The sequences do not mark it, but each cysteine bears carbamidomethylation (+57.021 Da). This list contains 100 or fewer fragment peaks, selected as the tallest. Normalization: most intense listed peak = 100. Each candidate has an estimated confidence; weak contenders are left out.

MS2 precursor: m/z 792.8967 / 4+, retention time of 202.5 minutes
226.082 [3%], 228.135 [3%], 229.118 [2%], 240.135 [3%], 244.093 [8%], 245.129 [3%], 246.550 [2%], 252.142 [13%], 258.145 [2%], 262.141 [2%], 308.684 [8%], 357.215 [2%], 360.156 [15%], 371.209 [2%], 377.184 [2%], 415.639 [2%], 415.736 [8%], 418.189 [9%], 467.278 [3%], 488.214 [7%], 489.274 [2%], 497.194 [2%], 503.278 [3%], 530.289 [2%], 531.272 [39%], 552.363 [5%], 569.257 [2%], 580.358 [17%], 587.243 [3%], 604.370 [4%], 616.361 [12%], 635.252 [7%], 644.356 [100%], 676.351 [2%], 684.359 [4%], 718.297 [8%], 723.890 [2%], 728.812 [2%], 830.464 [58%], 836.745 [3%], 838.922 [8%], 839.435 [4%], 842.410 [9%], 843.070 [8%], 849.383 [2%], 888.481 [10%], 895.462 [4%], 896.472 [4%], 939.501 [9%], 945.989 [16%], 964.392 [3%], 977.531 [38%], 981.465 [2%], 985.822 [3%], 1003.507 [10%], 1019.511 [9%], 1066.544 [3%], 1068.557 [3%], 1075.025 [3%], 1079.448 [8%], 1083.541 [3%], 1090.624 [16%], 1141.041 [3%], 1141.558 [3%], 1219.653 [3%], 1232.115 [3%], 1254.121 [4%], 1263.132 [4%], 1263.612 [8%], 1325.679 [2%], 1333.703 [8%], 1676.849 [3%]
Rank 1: M[+15.9949]RNIIPFDQM[+15.9949]TIDDLNEIFPETKLDK (near certain, 99%)
Theoretical neutral mass: 3167.5519 Da | Intensity explained: 80% | Protein: ATP synthase peripheral stalk subunit d, mitochondrial (Atp5pd, Q9DCX2) | Residues: 122-147 | Taxon: Mus musculus | Precursor neutral mass: 3167.558 Da
Assignments: int NI at 228.14 | int ID at 229.12 | int DQ at 244.09 | int PF at 245.13 | y_2 at 262.14 | y_3-H2O at 357.22 | int PFD at 360.16 | b_6++ at 371.21 | y_7++ at 415.74 | b_3 at 418.19 | b_4-CH4SO at 467.28 | int PFDQ at 488.21 | y_8++ at 489.27 | a_4 at 503.28 | b_4 at 531.27 | b_5-CH4SO at 580.36 | y_5 at 604.37 | a_5 at 616.36 | int PFDQM[+15.9949] at 635.25 | b_5 at 644.36 | int PETKLD at 684.36 | y_12++ at 723.89 | y_7 at 830.46 | y_14++ at 838.92 | y_21+++ at 842.41 | b_7 at 888.48 | y_15++ at 895.46 | b_8-CH4SO at 939.50 | y_16++ at 945.99 | y_8 at 977.53 | b_8 at 1003.51 | y_17++ at 1019.51 | y_18-NH3++ at 1075.03 | y_18++ at 1083.54 | y_9 at 1090.62 | y_19++ at 1141.04 | y_10 at 1219.65 | y_21-H2O++ at 1254.12 | y_21++ at 1263.13 | y_11 at 1333.70 | y_14 at 1676.85

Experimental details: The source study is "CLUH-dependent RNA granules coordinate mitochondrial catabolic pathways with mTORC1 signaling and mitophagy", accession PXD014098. This sample is of Mus musculus origin. Conditions of this sample: material: primary hepatocytes; genotype: liver-specific Cluh knockout. The proteins were cleaved with trypsin. Measured on Q Exactive (HCD).